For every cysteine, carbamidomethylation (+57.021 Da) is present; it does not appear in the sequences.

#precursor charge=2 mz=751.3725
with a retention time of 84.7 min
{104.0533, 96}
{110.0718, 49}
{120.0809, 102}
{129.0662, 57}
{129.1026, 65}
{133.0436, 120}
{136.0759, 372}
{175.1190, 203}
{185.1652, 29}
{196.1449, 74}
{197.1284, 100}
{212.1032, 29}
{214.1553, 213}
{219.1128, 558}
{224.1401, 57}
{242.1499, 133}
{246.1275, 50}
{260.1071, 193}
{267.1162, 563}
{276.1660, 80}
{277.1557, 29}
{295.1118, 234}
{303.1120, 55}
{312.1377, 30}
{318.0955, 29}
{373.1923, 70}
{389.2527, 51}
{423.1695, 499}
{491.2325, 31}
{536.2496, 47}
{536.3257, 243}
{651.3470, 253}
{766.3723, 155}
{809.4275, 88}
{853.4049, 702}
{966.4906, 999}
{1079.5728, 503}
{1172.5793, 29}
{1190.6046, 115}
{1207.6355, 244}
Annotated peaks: {"175.1190": "y1 +R", "276.1660": "y2 +T", "389.2527": "y3 +I", "651.3470": "y5 +DF", "766.3723": "y6 +D", "853.4049": "y7 +S", "966.4906": "y8 +L", "1079.5728": "y9 +I", "1207.6355": "y10 +Q", "295.1118": "b2 +YM", "423.1695": "b3 +Q", "536.2496": "b4 +I", "1190.6046": "y10-NH3", "267.1162": "a2", "214.1553": "internal QI-CO", "242.1499": "internal QI", "260.1071": "internal MQ", "318.0955": "internal SDD", "373.1923": "internal MQI", "104.0533": "immonium M", "120.0809": "immonium F", "136.0759": "immonium Y"}
Match: YMQILSDDFITR - almost certain, 99%
Modified residues: none | Elemental formula: C67H104N16O21S | Theoretical neutral mass: 1500.7283 Da | Precursor error: +1.5 ppm | Cleavages seen: 9 of 11 | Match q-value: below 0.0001 | Stretches of unproven order: Y1-M2, D8-F9

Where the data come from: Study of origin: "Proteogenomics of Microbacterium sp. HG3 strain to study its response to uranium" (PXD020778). Source organism: Microbacterium sp. Sample details: strain: HG3. Proteins were cut into peptides with trypsin. Data acquired on Q Exactive HF.